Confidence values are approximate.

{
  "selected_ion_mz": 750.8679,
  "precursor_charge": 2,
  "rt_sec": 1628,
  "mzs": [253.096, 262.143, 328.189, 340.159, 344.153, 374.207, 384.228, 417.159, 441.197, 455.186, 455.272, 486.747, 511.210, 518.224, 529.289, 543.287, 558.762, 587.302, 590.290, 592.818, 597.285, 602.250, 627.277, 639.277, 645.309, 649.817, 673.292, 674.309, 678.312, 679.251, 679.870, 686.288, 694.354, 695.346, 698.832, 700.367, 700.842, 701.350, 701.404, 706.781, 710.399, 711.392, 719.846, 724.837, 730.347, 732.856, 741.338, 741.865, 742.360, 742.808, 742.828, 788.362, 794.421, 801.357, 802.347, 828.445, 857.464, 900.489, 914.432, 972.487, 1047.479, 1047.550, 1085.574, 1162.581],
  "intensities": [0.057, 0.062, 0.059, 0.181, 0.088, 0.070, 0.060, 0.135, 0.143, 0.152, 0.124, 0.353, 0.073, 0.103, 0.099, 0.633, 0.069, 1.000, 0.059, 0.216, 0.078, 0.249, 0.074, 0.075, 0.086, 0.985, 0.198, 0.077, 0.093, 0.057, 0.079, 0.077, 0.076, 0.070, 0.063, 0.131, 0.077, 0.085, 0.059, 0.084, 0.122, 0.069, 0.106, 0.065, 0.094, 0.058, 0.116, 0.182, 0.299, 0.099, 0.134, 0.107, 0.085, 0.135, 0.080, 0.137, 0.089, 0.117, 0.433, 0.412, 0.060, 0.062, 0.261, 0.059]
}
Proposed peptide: TTHDFAQIPDIDK
Certainty: near certain, 99%
Theoretical neutral mass: 1499.7256 Da
Mass error: -2.9 ppm
Bond coverage: 8 of 12
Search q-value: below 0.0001
Observed mass: 1499.721 Da
Peak assignments:
587.302,y5
649.817,y11(2+)
914.432,b8
742.360,precursor-NH3(2+)
602.250,b5
673.292,b6
741.865,precursor-H2O(2+)
340.159,b3
455.186,b4
441.197,internal-PDID
828.445,y7
801.357,b7
262.143,y2

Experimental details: Organism(s): Flavobacterium sp. F52. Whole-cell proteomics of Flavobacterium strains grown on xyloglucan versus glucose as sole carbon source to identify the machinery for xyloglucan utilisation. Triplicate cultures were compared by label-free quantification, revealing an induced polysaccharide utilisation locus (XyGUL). The sample: strain: DSM2064 (UW101); material: whole cells; medium: minimal A medium with xyloglucan. Proteins were cut into peptides with trypsin. Measurements were performed with Orbitrap Fusion as the instrument.